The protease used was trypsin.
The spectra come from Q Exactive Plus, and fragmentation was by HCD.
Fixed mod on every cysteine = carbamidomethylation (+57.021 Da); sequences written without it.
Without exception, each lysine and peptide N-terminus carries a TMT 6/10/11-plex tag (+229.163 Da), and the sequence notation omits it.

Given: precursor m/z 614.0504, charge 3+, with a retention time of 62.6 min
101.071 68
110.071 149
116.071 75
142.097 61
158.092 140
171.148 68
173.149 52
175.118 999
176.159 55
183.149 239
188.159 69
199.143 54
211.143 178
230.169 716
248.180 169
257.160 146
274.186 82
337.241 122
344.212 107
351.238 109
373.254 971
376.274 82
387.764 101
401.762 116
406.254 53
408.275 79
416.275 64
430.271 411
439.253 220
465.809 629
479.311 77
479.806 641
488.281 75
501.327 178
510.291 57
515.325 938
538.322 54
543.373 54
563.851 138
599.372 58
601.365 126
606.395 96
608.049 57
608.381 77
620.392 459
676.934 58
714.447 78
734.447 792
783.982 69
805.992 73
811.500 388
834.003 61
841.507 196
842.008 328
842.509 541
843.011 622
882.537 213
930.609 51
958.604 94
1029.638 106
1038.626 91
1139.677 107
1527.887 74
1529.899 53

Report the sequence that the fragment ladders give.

Precursor m/z 614.0504, charge 3+, neutral mass 1839.129 Da.

The y series goes from the C-terminus, and its starting value is water plus a proton (19.018):
y1 175.118: +156.100 = R
y2 274.186: +99.068 = V
y3 373.254: +99.068 = V
y4 488.281: +115.027 = D
y5 601.365: +113.084 = L/I
y6 714.447: +113.082 = L/I
y7 811.500: +97.053 = P
y8 882.537: +71.037 = A
y 1038.626: +156.089 = maybe R, or G + V; order not shown
y 1139.677: +101.051 = T
MH+ minus the last y ion: 700.46 = maybe K(+229.16) + N, after taking off the terminal +229.16; order not shown

b-ion ladder, read starting at the N-terminus, from a single proton (1.007):
b1 344.212: +343.205 = N with the terminal +229.16
b 958.604: +614.392 = a gap that this step does not resolve
b 1029.638: +71.034 = A

Across the two ladders, b 344.212 to the complement of y 1139.677: 357.25 = K(+229.16)

These singly charged ions give only part of the sequence: NKT[gap 156.089]APLLDVVR. I and L are not distinguished.

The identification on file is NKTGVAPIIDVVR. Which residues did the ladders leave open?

The gap of 156.089 is GV, calculated 156.090.
The peptide's calculated mass is 1839.135 Da.

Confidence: 99%
Peaks accounted for:
| m/z | ion |
|---|---|
| 175.118 | y1 |
| 373.254 | y3 |
| 515.325 | b6++ |
| 734.447 | b10++ |
| 230.169 | cleaved tag |
| 479.806 | b5++ |
| 842.509 | b4-NH3 |
| 620.392 | b8++ |
| 430.271 | b4++ |
| 811.500 | y7 |
| 183.149 | int PI-CO |
| 439.253 | int PIID |
| 882.537 | y8 |
| 211.143 | int PI |
| 257.160 | y2-NH3 |
| 158.092 | y1-NH3 |
| 563.851 | b7++ |
| 601.365 | y5 |
| 401.762 | b3++ |
| 351.238 | b2++ |
| 344.212 | b1 |
| 1139.677 | y11 |
| 1029.638 | b6 |
| 958.604 | b5 |
| 1038.626 | y10 |
| 274.186 | y2 |
| 714.447 | y6 |
| 608.381 | precursor-H2O+++ isotope |
| 488.281 | y4 |
| 783.982 | b11++ |
| 171.148 | int VV-CO |
| 676.934 | b9++ |
| 608.049 | precursor-H2O+++ |
| 538.322 | int PIIDV |
| 199.143 | int VV |
| 406.254 | y7++ |
| 930.609 | a5 |